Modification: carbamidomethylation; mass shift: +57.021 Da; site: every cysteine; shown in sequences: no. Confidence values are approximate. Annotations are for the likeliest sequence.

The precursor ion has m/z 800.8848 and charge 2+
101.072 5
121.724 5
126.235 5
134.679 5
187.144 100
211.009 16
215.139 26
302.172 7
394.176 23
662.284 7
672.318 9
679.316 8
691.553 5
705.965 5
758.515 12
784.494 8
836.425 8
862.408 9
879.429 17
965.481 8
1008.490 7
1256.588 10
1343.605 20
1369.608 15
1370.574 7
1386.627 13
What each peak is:
m/z 101.07: Q immonium
m/z 187.14: a2
m/z 215.14: b2
m/z 302.17: b3
m/z 394.18: y3
m/z 662.28: y5-17
m/z 679.32: y5
m/z 862.41: y7-17
m/z 879.43: y7
m/z 1008.49: y8
m/z 1369.61: y12-17
m/z 1386.63: y12
Interpretation: TISGSFESLQR[Deamidated]SCK, probability 90%
Mods: citrullination on R11; Theoretical neutral mass: 1599.7563 Da; Precursor mass error: -0.8 ppm; Bonds covered: 6 of 13; Neutral mass: 1599.755 Da

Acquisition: The sample was digested using trypsin. The instrument in this experiment was Q Exactive; ions were fragmented by HCD.